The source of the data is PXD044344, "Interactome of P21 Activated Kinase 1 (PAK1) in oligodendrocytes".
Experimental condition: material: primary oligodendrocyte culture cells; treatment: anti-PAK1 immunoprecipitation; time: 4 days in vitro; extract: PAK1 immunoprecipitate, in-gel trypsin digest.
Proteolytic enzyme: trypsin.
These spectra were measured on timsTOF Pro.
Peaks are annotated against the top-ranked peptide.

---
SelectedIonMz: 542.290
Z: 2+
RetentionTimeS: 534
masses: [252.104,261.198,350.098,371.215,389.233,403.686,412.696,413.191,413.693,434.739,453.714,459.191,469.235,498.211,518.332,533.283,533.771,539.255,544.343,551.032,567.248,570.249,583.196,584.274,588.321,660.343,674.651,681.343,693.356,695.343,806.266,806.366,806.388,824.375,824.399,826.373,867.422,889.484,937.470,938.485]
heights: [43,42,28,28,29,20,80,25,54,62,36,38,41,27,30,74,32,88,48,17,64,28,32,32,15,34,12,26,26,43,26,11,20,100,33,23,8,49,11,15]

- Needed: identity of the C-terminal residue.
  K, that is, lysine.

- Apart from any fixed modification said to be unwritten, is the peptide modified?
  Yes, the peptide bears carbamidomethylation on H1.

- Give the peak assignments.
  y3 +EIK at 389.233, y8 at 889.484, b2 +H(+57.02)G at 252.104, b5 +DSL at 567.248, b6 +K at 695.343, b7 +E at 824.399, b7++ at 412.696, b8 +I at 937.470, b8++ at 469.235, b7-H2O at 806.388, b7-H2O++ at 403.686, a5 at 539.255, p-H2O++ at 533.283, p-NH3++ at 533.771

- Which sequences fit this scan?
    H(+57.02)GDSLKEIK 85%
  (+57.02)-HGDSLKEIK 5%
The site of the modification is ambiguous.

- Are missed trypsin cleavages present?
  1 found, after K6.

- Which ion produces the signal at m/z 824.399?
  That peak, m/z 824.399, is b7: the first 7 residues (HGDSLKE), charge 1+.

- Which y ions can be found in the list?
  y3 and y8.